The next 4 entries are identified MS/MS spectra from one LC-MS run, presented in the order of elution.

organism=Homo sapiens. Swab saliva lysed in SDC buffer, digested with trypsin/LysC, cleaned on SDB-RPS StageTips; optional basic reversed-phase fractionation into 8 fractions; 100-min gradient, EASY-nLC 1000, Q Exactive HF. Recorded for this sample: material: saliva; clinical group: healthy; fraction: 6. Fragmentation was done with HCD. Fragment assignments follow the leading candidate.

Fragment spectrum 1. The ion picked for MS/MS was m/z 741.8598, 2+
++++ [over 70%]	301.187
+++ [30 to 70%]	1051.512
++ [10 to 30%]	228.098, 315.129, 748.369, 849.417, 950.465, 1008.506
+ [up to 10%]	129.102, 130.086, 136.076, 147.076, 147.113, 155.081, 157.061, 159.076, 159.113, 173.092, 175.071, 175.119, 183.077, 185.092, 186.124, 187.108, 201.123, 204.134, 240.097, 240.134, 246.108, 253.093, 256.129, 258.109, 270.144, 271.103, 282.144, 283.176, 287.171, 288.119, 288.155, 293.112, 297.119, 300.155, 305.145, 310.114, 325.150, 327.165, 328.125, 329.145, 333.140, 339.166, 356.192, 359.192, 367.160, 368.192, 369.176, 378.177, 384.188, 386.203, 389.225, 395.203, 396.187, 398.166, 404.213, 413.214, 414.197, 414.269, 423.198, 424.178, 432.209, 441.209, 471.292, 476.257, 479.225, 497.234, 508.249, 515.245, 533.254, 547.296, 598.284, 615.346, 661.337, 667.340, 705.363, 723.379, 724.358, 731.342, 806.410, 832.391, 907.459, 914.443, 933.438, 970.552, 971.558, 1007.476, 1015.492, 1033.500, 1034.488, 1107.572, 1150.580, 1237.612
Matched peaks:
175.119: y1
389.225: y3
476.257: y4
547.296: y5
661.337: y6
748.369: y7
849.417: y8
950.465: y9
1051.512: y10
1150.580: y11
1237.612: y12
175.071: b2
246.108: b3
333.140: b4
432.209: b5
533.254: b6
731.342: y7-17
832.391: y8-17
933.438: y9-17
1033.500: y10-18
1034.488: y10-17
157.061: b2-18
228.098: b3-18
315.129: b4-18
414.197: b5-18
515.245: b6-18
147.076: a2
305.145: a4
404.213: a5
159.076: internal-SA
159.113: internal-SV-28
187.108: internal-SV
201.123: internal-VT
270.144: internal-SVT-18
288.155: internal-SVT
359.192: internal-ASVT
Hits: {"SSASVTTTSNASGR(cit)R": "95%"}
Mods: citrullination on R14; Theoretical neutral mass: 1481.7070 Da; Backbone bonds with an ion: 12 of 14

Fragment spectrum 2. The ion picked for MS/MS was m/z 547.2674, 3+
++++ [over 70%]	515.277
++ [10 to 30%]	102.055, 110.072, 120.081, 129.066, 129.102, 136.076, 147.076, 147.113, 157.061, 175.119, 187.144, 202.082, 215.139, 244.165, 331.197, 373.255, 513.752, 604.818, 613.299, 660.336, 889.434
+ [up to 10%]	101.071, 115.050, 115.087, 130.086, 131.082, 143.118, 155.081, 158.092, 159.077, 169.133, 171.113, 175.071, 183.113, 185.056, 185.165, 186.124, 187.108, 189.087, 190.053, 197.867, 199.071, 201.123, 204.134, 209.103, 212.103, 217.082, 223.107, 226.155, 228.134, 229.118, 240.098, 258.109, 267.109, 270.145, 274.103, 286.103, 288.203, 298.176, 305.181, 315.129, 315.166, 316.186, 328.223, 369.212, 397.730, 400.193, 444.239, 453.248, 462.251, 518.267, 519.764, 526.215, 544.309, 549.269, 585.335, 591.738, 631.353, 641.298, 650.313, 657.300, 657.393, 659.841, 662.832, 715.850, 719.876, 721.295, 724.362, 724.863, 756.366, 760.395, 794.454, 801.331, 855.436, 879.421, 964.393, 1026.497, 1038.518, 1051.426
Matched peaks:
175.119: y1
518.267: y4
631.353: y5
760.395: y6
889.434: y7
1026.497: y8
513.752: y8^2
549.269: y9^2
613.299: y11^2
662.832: y12^2
202.082: b2
315.166: b3
158.092: y1-17
185.056: b2-17
453.248: b5-18
101.071: imm Q
102.055: imm E
110.072: imm H
Hits: {"SNLVGAAHEELQQSR via the M+1 peak": "90%"}
Mods: none; Theoretical neutral mass: 1637.8121 Da; Backbone bonds with an ion: 10 of 14
Probable co-eluting peptide: SSEQGLDEHINVSPK (3+), giving y1 147.113, b2 175.071, y2 244.165, y3 331.197, y5 544.309, y6 657.393, y7 794.454, y9 1038.518

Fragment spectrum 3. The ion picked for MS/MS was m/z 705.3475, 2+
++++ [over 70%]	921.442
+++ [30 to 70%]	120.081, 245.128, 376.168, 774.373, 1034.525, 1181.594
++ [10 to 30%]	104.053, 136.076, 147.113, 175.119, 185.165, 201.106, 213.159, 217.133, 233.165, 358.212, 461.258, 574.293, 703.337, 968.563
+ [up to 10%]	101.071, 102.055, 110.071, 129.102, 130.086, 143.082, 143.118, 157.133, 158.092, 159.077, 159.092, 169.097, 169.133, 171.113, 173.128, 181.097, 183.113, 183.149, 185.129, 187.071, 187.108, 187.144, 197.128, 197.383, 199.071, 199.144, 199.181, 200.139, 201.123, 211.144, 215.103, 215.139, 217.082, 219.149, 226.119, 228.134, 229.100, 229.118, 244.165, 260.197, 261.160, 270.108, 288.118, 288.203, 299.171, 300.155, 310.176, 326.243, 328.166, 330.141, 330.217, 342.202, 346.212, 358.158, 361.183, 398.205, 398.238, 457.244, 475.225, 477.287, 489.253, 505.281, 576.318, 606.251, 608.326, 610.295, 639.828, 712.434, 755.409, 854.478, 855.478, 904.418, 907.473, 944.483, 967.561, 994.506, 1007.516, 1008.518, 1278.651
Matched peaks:
175.119: y1
361.183: y3
475.225: y4
574.293: y5
703.337: y6
774.373: y7
921.442: y8
1034.525: y9
1181.594: y10
1278.651: y11
639.828: y11^2
229.100: b2
376.168: b3
489.253: b4
158.092: y1-17
904.418: y8-17
358.158: b3-18
201.106: a2
461.258: a4
159.077: internal-AD-28
187.071: internal-AD
201.123: internal-EV-28
217.133: internal-PF-28
229.118: internal-EV
233.165: internal-FI-28
245.128: internal-PF
261.160: internal-FI
300.155: internal-AEV
358.212: internal-PFI
505.281: internal-PFIF
576.318: internal-PFIFA
102.055: imm E
104.053: imm M
120.081: imm F
Hits: {"MPFIFAEVNADR": "99%"}
Mods: none; Theoretical neutral mass: 1408.6809 Da; Backbone bonds with an ion: 10 of 11

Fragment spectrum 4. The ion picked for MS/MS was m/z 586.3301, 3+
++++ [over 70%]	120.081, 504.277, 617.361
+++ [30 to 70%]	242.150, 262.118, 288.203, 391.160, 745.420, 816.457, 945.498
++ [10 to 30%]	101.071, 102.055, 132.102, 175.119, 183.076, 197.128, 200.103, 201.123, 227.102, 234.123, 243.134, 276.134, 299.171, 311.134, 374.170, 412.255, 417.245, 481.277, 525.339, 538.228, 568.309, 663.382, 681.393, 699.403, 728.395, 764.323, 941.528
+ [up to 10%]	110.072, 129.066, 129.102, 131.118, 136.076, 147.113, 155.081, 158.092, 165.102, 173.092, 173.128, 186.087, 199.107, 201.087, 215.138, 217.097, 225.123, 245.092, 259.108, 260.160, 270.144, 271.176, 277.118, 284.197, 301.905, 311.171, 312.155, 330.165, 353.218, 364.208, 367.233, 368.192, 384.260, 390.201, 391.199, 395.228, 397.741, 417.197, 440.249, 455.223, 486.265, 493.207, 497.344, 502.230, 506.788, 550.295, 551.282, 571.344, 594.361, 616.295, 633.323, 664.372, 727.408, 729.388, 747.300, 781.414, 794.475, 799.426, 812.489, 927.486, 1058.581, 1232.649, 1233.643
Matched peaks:
175.119: y1
288.203: y2
417.245: y3
504.277: y4
617.361: y5
745.420: y6
816.457: y7
945.498: y8
1058.581: y9
1232.649: y11
242.150: b2
299.171: b3
412.255: b4
525.339: b5
699.403: b7
812.489: b8
941.528: b9
158.092: y1-17
486.265: y4-18
727.408: y6-18
728.395: y6-17
364.208: y6-18^2
799.426: y7-17
927.486: y8-18
225.123: b2-17
395.228: b4-17
594.361: b6-18
681.393: b7-18
794.475: b8-18
271.176: a3
384.260: a4
497.344: a5
173.092: internal-EA-28
173.128: internal-IS-28
183.076: internal-EA-18
186.087: internal-QG
200.103: internal-AQ
201.087: internal-EA
201.123: internal-IS
215.138: internal-IE-28
243.134: internal-IE
284.197: internal-GLI
312.155: internal-SIE-18
330.165: internal-SIE
417.197: internal-SSIE
101.071: imm Q
102.055: imm E
Hits: {"IQGLISSIEAQLSELR": "99%"}
Mods: none; Theoretical neutral mass: 1755.9731 Da; Backbone bonds with an ion: 13 of 15